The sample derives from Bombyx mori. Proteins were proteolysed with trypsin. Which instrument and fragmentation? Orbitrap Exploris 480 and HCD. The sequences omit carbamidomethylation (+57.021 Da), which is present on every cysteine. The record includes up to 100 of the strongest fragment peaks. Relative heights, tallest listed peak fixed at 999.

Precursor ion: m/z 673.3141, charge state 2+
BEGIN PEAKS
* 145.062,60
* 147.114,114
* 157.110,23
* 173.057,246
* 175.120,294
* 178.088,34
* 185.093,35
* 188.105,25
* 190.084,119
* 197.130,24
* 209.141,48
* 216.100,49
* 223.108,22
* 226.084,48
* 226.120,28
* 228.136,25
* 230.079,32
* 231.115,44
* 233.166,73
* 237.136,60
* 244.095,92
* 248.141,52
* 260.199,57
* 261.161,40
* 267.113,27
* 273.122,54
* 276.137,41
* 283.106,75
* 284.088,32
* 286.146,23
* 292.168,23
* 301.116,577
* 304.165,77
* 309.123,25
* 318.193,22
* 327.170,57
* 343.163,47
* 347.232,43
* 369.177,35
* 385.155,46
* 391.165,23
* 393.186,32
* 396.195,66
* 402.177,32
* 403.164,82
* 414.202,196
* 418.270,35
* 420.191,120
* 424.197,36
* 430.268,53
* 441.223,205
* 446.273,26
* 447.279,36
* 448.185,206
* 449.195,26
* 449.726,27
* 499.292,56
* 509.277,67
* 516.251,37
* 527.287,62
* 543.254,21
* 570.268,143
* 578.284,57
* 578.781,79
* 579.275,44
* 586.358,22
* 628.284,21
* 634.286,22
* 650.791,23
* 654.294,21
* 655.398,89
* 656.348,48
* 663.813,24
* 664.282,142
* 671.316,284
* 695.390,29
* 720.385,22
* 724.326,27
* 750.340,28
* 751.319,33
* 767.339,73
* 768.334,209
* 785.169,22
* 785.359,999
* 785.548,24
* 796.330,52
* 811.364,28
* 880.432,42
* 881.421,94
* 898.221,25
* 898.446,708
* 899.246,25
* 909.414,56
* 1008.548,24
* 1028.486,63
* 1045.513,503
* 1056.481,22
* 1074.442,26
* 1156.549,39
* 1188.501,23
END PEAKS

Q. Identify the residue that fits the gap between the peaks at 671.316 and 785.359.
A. The spacing of 114.043 matches asparagine (N), whose residue mass is 114.043.

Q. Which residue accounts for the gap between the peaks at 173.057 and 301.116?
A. The match is glutamine (Q): gap 128.059, residue mass 128.059.

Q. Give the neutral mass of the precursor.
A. The expression (m/z − 1.00728) × 2 evaluates to 1344.614 Da.

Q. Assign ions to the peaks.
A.
| m/z | ion |
|---|---|
| 145.062 | a2 |
| 157.110 | y1-H2O |
| 173.057 | b2 |
| 175.120 | y1 |
| 188.105 | int(NT-CO) |
| 216.100 | int(NT) |
| 228.136 | int(IN) |
| 233.166 | int(FI-CO) |
| 244.095 | int(DQ) |
| 248.141 | int(QF-CO) |
| 261.161 | int(FI) |
| 273.122 | a3 |
| 276.137 | int(QF) |
| 283.106 | b3-H2O |
| 284.088 | b3-NH3 |
| 301.116 | b3 |
| 304.165 | y2 |
| 391.165 | int(DQF) |
| 393.186 | y6^2 |
| 420.191 | a4 |
| 424.197 | y3-NH3 |
| 441.223 | y3 |
| 448.185 | b4 |
| 449.726 | y7^2 |
| 570.268 | y4 |
| 578.284 | y9-H2O^2 |
| 578.781 | y9-NH3^2 |
| 654.294 | y5-NH3 |
| 671.316 | y5 |
| 768.334 | y6-NH3 |
| 785.359 | y6 |
| 880.432 | y7-H2O |
| 881.421 | y7-NH3 |
| 898.446 | y7 |
| 1028.486 | y8-NH3 |
| 1045.513 | y8 |
| 1156.549 | y9-NH3 |

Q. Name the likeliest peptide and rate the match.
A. GDQFINTEHER - very strong, 99%

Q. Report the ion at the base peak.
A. Ion y6 is the peak at m/z 785.359: the last 6 residues (NTEHER), charge 1+.

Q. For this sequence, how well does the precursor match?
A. Computed m/z 673.3102, giving +5.8 ppm error.

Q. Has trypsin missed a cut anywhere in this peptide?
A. None were missed.

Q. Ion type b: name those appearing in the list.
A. b2, b3 and b4.